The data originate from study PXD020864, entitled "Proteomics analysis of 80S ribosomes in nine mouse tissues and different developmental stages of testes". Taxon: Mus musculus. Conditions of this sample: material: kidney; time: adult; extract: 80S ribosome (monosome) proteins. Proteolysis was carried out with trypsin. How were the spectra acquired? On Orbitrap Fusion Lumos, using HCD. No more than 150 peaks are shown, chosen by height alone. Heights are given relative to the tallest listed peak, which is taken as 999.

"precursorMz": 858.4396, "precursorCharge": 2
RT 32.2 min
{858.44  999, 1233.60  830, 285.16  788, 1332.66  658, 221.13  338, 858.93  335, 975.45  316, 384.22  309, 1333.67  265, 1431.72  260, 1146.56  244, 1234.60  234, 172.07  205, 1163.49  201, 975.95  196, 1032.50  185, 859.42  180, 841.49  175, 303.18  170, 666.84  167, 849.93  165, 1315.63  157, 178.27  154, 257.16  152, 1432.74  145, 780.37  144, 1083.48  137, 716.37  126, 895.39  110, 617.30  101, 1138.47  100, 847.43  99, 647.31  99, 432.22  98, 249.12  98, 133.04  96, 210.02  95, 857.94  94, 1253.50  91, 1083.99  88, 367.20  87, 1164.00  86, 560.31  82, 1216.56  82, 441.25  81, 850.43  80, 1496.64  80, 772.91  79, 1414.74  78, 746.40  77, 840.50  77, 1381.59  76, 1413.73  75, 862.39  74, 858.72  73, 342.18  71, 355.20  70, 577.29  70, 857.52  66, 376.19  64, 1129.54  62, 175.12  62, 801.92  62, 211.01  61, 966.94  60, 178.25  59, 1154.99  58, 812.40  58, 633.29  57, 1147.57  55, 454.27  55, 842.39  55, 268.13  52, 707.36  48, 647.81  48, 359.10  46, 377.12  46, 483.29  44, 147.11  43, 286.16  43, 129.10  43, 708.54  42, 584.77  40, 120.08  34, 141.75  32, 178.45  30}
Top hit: NGLVVSNGQTWKEQR, confident
PTMs: none
Elemental formula: C73H118N24O24
Share of listed intensity explained: 59%
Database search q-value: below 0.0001
Species: Mus musculus
Peak assignments: 172.07 b2; 175.12 y1; 257.16 a3; 268.13 b3-NH3; 285.16 b3; 286.16 b3 13C; 303.18 y2; 367.20 b4-NH3; 384.22 b4; 432.22 y3; 483.29 b5; 560.31 y4; 617.30 y10++; 666.84 y11++; 707.36 b13++; 716.37 y12++; 746.40 y5; 772.91 y13++; 847.43 y6; 849.93 precursor-NH3++; 850.43 precursor-NH3++ 13C; 858.44 precursor++; 1032.50 y8; 1129.54 y9-NH3; 1146.56 y9; 1147.57 y9 13C; 1216.56 y10-NH3; 1233.60 y10; 1234.60 y10 13C; 1315.63 y11-NH3; 1332.66 y11; 1333.67 y11 13C; 1413.73 b13; 1414.74 b13 13C; 1431.72 y12
Looks chimeric with: TFC(+57.02)SEPEKVDKDNEDFQESNR (3+), giving 249.12 b2; 376.19 y3; 633.29 y5; 780.37 y6; 895.39 y7; 1138.47 y9; 1253.50 y10